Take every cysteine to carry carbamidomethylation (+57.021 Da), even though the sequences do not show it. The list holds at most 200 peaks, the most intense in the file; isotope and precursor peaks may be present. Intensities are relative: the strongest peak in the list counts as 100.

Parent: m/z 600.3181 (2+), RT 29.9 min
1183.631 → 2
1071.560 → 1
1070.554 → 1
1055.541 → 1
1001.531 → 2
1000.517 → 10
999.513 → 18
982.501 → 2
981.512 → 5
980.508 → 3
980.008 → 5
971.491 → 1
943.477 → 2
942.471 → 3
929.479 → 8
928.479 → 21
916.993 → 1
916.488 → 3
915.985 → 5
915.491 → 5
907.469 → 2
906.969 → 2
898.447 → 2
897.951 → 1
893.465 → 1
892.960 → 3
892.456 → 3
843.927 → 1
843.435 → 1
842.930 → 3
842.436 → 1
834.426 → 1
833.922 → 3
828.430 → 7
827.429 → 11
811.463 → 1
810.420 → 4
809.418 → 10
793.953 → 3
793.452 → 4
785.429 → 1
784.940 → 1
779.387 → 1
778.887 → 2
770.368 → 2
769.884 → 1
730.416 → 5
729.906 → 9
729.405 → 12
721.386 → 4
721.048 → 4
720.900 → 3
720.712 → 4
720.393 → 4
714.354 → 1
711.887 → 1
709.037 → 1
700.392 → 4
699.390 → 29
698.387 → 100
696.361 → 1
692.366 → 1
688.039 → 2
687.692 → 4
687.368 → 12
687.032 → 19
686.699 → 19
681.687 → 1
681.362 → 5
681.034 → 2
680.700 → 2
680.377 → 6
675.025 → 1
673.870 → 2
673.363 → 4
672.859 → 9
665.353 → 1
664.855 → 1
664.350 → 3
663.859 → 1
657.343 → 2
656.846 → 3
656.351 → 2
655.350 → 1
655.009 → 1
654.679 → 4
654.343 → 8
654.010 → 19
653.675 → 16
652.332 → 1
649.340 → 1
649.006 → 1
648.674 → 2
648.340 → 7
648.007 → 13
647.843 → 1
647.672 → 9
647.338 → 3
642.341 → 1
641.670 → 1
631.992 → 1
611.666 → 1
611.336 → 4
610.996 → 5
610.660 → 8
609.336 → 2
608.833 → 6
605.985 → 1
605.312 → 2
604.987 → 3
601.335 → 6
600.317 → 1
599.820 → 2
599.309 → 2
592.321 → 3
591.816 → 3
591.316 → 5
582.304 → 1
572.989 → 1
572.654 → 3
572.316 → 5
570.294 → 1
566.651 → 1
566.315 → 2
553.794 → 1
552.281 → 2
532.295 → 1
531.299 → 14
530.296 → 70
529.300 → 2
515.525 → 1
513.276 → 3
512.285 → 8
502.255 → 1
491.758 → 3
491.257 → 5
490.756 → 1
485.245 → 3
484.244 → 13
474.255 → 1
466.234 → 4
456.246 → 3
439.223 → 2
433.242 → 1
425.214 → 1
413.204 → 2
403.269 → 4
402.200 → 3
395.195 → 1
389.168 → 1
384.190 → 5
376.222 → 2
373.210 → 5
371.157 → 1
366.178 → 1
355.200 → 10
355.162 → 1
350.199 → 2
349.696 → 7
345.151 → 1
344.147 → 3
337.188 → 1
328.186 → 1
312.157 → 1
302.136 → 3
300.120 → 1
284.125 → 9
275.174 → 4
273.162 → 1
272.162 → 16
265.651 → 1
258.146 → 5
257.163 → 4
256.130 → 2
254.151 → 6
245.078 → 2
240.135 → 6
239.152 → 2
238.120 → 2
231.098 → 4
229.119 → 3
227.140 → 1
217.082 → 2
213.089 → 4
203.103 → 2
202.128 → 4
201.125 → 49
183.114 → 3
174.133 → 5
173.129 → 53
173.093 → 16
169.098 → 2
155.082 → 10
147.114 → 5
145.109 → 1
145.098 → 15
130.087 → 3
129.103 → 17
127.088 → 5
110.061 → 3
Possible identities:
#1 SLATEPAPGTQK	99%
Molecular formula: C51H86N14O19; Theoretical neutral mass: 1198.6194 Da; Measured neutral mass: 1198.622 Da; Order taken from the database: S1-L2, P6-A7
Assigned peaks:
698.387 → y7
530.296 → y5
173.129 → a2
201.125 → b2
699.390 → y7 M+1
928.479 → y9
999.513 → y10
129.103 → y1-H2O
173.093 → internal AT
272.162 → b3
145.098 → internal AT-CO
531.299 → y5 M+1
484.244 → b5-H2O
827.429 → y8
355.200 → b4-H2O
1000.517 → y10 M+1
155.082 → internal PG
809.418 → y8-H2O
284.125 → internal ATE-H2O
929.479 → y9 M+1
512.285 → y5-H2O
349.696 → y7²⁺
828.430 → y8 M+1
254.151 → b3-H2O
680.377 → y7-H2O
373.210 → b4
491.257 → y10-H2O²⁺
591.316 → precursor-H2O²⁺
681.362 → y7-NH3
258.146 → y2-NH3
384.190 → internal PGTQ
174.133 → a2 M+1
127.088 → internal PG-CO
981.512 → y10-H2O
147.114 → y1
700.392 → y7 M+2
275.174 → y2
257.163 → y2-H2O
231.098 → internal TE
202.128 → b2 M+1
213.089 → internal TE-H2O
810.420 → y8-H2O M+1
183.114 → b2-H2O
592.321 → precursor-H2O²⁺ M+2
130.087 → y1-NH3
302.136 → internal ATE
485.245 → b5-H2O M+1
491.758 → y10-H2O²⁺ M+1
591.816 → precursor-H2O²⁺ M+1
238.120 → internal PGT-H2O
256.130 → internal PGT
552.281 → internal PAPGTQ
169.098 → internal PA
203.103 → internal TE-CO
350.199 → y7²⁺ M+1
376.222 → y3
395.195 → internal EPAP
652.332 → b7-H2O
474.255 → a5
600.317 → precursor²⁺
433.242 → y4
502.255 → b5

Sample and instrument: This sample is of Homo sapiens origin. Peptide fragmentation: HCD.